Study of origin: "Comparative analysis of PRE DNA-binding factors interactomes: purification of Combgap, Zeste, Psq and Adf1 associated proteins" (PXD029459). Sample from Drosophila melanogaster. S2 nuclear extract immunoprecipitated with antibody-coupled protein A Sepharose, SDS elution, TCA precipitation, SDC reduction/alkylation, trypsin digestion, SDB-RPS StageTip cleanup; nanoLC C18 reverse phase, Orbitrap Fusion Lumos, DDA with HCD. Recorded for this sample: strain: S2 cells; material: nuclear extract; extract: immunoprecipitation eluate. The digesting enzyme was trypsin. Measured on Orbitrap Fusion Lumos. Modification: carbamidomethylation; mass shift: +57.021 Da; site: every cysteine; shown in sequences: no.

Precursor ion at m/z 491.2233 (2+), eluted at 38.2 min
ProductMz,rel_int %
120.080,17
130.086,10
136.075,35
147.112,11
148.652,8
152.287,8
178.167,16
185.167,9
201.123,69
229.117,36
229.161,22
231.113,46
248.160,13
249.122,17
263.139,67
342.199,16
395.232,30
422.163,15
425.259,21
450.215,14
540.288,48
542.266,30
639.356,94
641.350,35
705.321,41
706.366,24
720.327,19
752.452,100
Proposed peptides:
#1 EFYM(ox)FTK [0.99]
Chemical formula: C47H64N8O13S
Calculated mass: 980.4314 Da
Mass error: +0.7 ppm
Bonds covered: 5 of 6
Precursor neutral mass: 980.432 Da
Order not fixed by the main ion series: E1-F2
What each peak is: 120.080 immonium F | 130.086 y1-NH3 | 136.075 immonium Y | 147.112 y1 | 248.160 y2 | 249.122 a2 | 395.232 y3 | 422.163 b3-H2O | 542.266 y4 | 705.321 y5
Likely interfering peptide: DLLVDHIR (2+, m/z 490.78): 229.117 b2 | 342.199 b3 | 425.259 y3 | 540.288 y4 | 639.356 y5